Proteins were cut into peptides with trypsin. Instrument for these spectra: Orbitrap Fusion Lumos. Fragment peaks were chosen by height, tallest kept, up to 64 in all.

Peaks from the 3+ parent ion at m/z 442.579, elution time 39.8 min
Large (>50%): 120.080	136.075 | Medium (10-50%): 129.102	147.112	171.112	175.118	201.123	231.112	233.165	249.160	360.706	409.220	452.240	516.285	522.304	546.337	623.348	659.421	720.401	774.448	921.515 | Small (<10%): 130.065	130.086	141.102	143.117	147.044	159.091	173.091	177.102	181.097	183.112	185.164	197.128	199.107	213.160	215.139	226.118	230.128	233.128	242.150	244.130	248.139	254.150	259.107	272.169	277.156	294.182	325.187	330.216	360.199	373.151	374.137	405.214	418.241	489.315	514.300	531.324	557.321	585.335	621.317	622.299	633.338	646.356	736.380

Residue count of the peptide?
It has 11 residues.

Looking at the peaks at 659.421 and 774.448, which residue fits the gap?
A residue mass of 115.027, that of aspartate (D), matches the observed gap of 115.027.

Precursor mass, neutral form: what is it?
The m/z less the proton mass (1.00728), all multiplied by 3, is 1324.715 Da.

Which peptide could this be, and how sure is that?
YIQFDLGSVRK (high)

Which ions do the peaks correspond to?
imm(Y) (136.08) | imm(F) (120.08) | y5+ (546.34) | a2+ (249.16) | y7+ (774.45) | y9-H2O++ (516.29) | y1-H2O+ (129.10) | y6+ (659.42) | y8+ (921.52) | y1+ (147.11) | internal-LG (171.11) | y4+ (489.32) | internal-GSV (244.13) | internal-GSV-H2O (226.12) | internal-LG-CO (143.12) | internal-IQ (242.15) | y6++ (330.22) | y1-NH3+ (130.09) | b3+ (405.21) | b2+ (277.16)

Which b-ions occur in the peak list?
b2 and b3.

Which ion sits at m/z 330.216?
m/z 330.216: y6++, the last 6 residues (LGSVRK), charge 2+.